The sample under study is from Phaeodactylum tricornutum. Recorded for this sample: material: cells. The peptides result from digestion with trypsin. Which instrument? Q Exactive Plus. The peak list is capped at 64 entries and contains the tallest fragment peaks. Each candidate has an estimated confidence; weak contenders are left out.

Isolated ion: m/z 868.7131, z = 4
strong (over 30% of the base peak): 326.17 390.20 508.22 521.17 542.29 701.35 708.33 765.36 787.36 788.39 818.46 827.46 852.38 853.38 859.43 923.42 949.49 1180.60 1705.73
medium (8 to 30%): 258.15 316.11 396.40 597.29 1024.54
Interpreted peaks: 508.22 = y4, 708.33 = y6 +SI, 765.36 = y7 +G, 852.38 = y8 +S, 923.42 = y9 +A, 1180.60 = y23^2, 542.29 = b5, 827.46 = b8 +ITA, 701.35 = y7-CH4SO, 788.39 = y8-CH4SO, 258.15 = SGI internal, 316.11 = ADE internal
Likeliest peptide: IIADEITAIATPVSGIEDLKNVATIASGSIEM[Oxidation]GR, tentative, 60%